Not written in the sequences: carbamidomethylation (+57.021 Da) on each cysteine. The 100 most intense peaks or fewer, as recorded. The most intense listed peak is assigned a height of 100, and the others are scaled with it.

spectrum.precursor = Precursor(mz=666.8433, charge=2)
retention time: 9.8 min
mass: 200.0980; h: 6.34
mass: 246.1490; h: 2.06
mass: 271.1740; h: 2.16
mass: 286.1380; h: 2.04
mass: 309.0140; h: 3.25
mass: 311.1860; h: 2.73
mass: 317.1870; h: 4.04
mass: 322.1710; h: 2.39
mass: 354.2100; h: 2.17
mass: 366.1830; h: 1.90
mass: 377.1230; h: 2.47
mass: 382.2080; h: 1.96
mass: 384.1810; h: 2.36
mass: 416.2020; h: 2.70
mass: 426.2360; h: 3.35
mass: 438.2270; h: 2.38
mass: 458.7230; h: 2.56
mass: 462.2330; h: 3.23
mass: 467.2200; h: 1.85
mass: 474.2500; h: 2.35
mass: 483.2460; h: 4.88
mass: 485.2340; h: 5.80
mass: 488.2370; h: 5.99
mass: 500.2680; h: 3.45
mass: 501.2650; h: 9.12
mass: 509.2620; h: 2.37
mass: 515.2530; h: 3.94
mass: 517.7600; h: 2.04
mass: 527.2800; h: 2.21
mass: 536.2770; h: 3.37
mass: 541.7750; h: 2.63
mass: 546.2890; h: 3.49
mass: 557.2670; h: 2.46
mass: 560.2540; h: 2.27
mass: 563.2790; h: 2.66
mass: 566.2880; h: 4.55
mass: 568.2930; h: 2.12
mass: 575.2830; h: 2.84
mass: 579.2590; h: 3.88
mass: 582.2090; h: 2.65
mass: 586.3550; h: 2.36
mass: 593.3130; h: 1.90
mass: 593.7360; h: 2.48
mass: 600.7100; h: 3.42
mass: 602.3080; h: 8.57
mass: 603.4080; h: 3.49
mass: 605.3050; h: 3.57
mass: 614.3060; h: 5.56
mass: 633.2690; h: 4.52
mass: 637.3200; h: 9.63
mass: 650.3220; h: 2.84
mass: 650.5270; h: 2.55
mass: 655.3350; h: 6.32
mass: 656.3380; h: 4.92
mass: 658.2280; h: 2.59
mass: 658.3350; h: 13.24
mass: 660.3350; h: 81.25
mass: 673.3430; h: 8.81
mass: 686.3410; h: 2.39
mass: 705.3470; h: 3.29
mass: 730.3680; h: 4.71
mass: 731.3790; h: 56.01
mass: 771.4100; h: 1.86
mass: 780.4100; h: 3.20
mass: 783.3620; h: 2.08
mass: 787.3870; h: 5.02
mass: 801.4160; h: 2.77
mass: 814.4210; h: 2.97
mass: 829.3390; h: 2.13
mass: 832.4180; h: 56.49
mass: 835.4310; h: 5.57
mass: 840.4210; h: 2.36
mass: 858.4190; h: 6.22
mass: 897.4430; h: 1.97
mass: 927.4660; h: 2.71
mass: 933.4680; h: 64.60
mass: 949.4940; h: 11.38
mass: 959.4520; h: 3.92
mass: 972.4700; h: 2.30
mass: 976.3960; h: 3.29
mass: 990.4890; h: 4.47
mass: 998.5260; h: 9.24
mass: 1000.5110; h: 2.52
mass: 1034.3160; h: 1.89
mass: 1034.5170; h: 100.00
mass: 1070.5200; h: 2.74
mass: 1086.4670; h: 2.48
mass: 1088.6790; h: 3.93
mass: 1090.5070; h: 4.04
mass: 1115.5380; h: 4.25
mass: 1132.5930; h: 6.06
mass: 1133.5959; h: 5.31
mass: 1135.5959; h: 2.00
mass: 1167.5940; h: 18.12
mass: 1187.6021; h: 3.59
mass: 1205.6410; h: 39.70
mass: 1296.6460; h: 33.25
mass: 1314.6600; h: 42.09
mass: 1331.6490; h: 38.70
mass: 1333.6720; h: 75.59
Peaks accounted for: 200.0980 = b3; 246.1490 = y2; 317.1870 = y3; 366.1830 = y9^2; 382.2080 = b5-H2O; 458.7230 = y11-NH3^2; 483.2460 = b6-H2O; 501.2650 = b6; 517.7600 = y12^2; 546.2890 = y6; 602.3080 = b7; 655.3350 = b8-H2O; 656.3380 = b8-H2O isotope; 658.3350 = prec-NH3^2; 660.3350 = y8; 673.3430 = b8; 730.3680 = b9; 731.3790 = y9; 787.3870 = b10; 814.4210 = y10-H2O; 832.4180 = y10; 840.4210 = b11-H2O; 858.4190 = b11; 897.4430 = b12-H2O; 933.4680 = y11; 1034.5170 = y12; 1187.6021 = y14-NH3
Candidates, best first:
1. GAAVTTTAGGAGTAAR (99%)
Molecular formula: C53H93N19O21; Calculated monoisotopic mass: 1331.6793 Da; Precursor error: -5.5 ppm; Share of listed intensity explained: 49%; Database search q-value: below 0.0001; Protein: Chromatin modification-related protein EAF6 (PDIGIT_LOCUS4631, A0A9W4UAV4); Position in protein: 79-94; Neutral mass: 1331.672 Da; Stretches of unproven order: G1-A3, G12-T13, A15-R16

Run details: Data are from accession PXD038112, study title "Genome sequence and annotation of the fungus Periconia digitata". The specimen is from Periconia digitata. Experimental condition: strain: Y3 (CNCM I-4278); material: mycelium. Digested with trypsin. Instrument used: timsTOF Pro.